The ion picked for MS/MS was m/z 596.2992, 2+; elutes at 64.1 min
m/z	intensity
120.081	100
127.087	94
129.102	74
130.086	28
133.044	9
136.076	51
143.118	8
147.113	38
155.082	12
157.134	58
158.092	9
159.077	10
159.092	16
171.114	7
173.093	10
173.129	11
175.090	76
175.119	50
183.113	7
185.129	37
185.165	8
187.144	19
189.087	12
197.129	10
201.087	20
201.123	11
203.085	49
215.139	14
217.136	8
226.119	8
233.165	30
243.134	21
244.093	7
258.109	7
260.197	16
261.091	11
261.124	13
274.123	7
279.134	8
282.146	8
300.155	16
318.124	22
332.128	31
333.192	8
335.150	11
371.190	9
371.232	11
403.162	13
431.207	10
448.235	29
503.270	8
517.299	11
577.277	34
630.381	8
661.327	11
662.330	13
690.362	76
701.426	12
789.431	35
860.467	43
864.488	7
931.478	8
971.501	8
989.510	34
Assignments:
* 175.119 = y1+ +R
* 335.150 = y2+ +C(+57.02)
* 448.235 = y3+ +L
* 577.277 = y4+ +E
* 690.362 = y5+ +L
* 789.431 = y6+ +V
* 860.467 = y7+ +A
* 989.510 = y8+ +E
* 203.085 = b2+ +AM
* 332.128 = b3+ +E
* 403.162 = b4+ +A
* 158.092 = y1-NH3+
* 318.124 = y2-NH3+
* 431.207 = y3-NH3+
* 971.501 = y8-H2O+
* 175.090 = a2+
* 282.146 = int EAV-H2O
* 300.155 = int EAV
* 133.044 = imm C(cam)
Putative peptide: AMEAVLELC(+57.02)R - confident, 99%
Elemental formula: C49H86N14O16S2
Mass error: +4.3 ppm
Cleavages seen: 8 of 9
Protein match: Conserved domain protein (TDE_2503, Q73JV8)
Residues: 282-291
Taxon: Treponema denticola

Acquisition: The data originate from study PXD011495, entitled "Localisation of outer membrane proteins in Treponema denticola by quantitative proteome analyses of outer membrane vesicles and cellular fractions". The sample was taken from Treponema denticola ATCC 35405. SDS-PAGE for 6 min, in-gel trypsin digestion, Orbitrap (Q Exactive) LC-MS/MS, label-free quantification with MaxQuant. Recorded for this sample: strain: ATCC 35405. The protease used was trypsin. Acquisition: HCD on Q Exactive.